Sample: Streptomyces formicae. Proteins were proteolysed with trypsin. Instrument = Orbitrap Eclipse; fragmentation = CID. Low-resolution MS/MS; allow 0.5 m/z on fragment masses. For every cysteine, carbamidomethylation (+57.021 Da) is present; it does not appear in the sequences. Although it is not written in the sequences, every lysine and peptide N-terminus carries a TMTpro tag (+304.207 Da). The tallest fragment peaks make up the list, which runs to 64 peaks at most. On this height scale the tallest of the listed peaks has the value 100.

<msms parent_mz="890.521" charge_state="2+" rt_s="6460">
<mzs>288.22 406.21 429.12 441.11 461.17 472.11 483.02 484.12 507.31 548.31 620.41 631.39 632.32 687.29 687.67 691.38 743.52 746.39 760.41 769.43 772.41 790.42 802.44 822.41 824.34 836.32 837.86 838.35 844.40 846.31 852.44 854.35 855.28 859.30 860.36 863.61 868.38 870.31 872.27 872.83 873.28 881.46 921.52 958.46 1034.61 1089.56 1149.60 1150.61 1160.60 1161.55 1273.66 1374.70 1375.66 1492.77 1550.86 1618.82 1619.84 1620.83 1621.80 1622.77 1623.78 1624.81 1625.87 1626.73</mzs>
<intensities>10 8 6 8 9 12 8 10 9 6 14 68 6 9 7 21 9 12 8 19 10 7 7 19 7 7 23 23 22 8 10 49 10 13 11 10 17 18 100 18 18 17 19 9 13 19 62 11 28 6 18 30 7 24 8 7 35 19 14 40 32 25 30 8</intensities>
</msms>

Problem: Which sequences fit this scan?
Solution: TTLAMVLDTLEIR
Confidence: 0.90

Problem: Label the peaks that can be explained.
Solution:
* 288.22 = y2
* 406.21 = b1
* 507.31 = b2
* 620.41 = b3
* 631.39 = y5
* 632.32 = y5 isotope
* 691.38 = b4
* 746.39 = y6
* 822.41 = b5
* 859.30 = y7
* 881.46 = prec-18^2
* 921.52 = b6
* 958.46 = y8
* 1034.61 = b7
* 1089.56 = y9
* 1149.60 = b8
* 1150.61 = b8 isotope
* 1160.60 = y10
* 1161.55 = y10 isotope
* 1273.66 = y11
* 1374.70 = y12
* 1375.66 = y12 isotope
* 1492.77 = b11

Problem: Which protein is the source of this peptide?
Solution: DNA polymerase I (polA, A0A291Q672), residues 287 to 299.

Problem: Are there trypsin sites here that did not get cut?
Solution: The peptide contains none.

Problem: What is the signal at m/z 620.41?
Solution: The signal at m/z 620.41 corresponds to b3, namely the first 3 residues (TTL), charge 1+.

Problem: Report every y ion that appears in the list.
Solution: y2, y5, y6, y7, y8, y9, y10, y11 and y12.